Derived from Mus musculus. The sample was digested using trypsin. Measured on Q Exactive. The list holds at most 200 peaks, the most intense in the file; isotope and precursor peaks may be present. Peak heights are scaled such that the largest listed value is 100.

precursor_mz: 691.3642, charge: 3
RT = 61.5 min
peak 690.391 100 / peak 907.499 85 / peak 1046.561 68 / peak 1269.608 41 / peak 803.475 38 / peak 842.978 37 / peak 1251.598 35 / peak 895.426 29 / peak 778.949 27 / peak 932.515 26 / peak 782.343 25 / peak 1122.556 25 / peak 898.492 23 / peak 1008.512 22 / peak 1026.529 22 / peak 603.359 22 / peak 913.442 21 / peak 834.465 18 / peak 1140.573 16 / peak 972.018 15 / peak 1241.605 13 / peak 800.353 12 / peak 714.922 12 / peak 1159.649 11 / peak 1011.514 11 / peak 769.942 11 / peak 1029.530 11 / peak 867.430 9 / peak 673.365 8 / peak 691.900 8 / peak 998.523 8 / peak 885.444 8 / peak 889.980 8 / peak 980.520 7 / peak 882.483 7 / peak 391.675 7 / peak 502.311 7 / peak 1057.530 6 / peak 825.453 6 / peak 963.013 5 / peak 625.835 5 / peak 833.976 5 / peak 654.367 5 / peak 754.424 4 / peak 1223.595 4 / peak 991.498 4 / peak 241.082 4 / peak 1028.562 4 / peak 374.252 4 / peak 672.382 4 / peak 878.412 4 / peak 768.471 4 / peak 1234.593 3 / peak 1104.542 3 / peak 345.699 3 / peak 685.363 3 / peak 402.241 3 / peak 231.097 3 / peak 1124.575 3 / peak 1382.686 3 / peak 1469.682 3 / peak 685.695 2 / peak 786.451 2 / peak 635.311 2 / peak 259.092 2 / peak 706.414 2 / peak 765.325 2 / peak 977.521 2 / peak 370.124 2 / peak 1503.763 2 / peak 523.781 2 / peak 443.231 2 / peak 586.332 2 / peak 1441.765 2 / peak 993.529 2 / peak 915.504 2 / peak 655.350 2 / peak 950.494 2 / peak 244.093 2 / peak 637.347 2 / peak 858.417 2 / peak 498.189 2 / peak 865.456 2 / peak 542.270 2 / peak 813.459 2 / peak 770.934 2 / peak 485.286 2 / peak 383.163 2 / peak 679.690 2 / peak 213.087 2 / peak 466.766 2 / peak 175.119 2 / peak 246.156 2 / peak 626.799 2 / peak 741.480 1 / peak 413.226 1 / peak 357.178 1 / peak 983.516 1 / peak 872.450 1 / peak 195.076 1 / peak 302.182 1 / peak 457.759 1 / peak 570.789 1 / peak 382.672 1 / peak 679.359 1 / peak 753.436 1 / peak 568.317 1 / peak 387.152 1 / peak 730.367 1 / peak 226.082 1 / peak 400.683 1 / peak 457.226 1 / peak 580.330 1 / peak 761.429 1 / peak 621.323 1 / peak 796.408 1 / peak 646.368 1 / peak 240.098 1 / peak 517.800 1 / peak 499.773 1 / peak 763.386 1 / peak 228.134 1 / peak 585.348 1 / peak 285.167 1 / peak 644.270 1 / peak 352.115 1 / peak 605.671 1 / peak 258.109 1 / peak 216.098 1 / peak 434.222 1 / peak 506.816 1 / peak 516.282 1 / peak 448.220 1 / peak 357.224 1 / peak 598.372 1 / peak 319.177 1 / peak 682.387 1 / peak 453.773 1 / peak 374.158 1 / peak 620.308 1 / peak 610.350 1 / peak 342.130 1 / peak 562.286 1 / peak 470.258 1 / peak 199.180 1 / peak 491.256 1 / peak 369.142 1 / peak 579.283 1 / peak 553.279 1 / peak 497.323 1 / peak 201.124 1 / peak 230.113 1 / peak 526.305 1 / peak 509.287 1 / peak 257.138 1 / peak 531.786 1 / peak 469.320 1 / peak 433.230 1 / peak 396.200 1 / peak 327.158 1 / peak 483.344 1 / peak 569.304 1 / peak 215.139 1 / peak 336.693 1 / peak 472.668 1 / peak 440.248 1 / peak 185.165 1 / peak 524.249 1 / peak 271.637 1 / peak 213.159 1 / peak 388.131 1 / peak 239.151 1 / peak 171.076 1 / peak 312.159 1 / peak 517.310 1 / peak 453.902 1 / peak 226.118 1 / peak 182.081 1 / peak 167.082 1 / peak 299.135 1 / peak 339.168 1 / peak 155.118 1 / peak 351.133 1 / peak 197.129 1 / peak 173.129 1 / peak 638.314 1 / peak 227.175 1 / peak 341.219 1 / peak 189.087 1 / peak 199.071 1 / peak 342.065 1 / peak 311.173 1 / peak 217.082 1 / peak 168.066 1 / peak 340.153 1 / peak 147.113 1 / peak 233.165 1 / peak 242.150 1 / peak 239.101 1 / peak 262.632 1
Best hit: EEEQQRLINELSTQKAR (confidence 99%)
Mods: none
Formula: C85H146N28O32
Calculated monoisotopic mass: 2071.0658 Da
Precursor error: +2.4 ppm
Backbone bonds with an ion: 16 of 16
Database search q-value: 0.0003
Organism: Mus musculus
Neutral mass: 2071.071 Da
Explained peaks: 171.076: int. ST-H2O; 173.129: int. LS-CO; 175.119: y1; 189.087: int. ST; 199.180: int. LI-CO; 201.124: int. LS; 216.098: int. NE-CO; 226.082: int. NE-H2O; 227.175: int. LI; 228.134: int. IN; 230.113: int. TQ; 231.097: a2; 240.098: int. EQ-H2O; 241.082: b2-H2O; 244.093: int. NE; 246.156: y2; 258.109: int. EQ; 259.092: b2; 285.167: int. QR; 302.182: y5(2+); 336.693: y6-H2O(2+); 339.168: int. INE-H2O; 341.219: int. LIN; 345.699: y6(2+); 357.178: int. INE; 357.224: y3-NH3; 369.142: int. EEQ-H2O; 370.124: b3-H2O; 374.252: y3; 387.152: int. EEQ; 388.131: b3; 391.675: b6-H2O(2+); 400.683: b6(2+); 402.241: y7(2+); 413.226: int. QQR; 448.220: b7-H2O(2+); 457.226: b7(2+); 457.759: y8-H2O(2+); 466.766: y8(2+); 470.258: int. LINE; 485.286: y4-NH3; 497.323: int. RLIN; 498.189: b4-H2O; 502.311: y4; 523.781: y9(2+); 542.270: int. EQQR; 570.789: b9(2+); 580.330: y10(2+); 585.348: y5-H2O; 586.332: y5-NH3; 603.359: y5; 626.799: b10-NH3(2+); 635.311: b10(2+); 672.382: y6-H2O; 673.365: y6-NH3; 685.363: precursor-H2O(3+); 685.695: precursor-H2O(3+)+i; 706.414: y12-NH3(2+); 714.922: y12(2+); 769.942: y13-H2O(2+); 778.949: y13(2+); 782.343: b6-H2O; 786.451: y7-NH3; 800.353: b6; 803.475: y7; 833.976: y14-H2O(2+); 834.465: y14-NH3(2+); 842.978: y14(2+); 885.444: a7; 895.426: b7-H2O; 898.492: y15-H2O(2+); 907.499: y15(2+); 913.442: b7; 915.504: y8-NH3; 932.515: y8; 963.013: y16-H2O(2+); 972.018: y16(2+); 998.523: a8; 1008.512: b8-H2O; 1026.529: b8; 1028.562: y9-H2O; 1029.530: y9-NH3; 1046.561: y9; 1122.556: b9-H2O; 1140.573: b9; 1159.649: y10; 1251.598: b10-H2O; 1269.608: b10; 1382.686: b11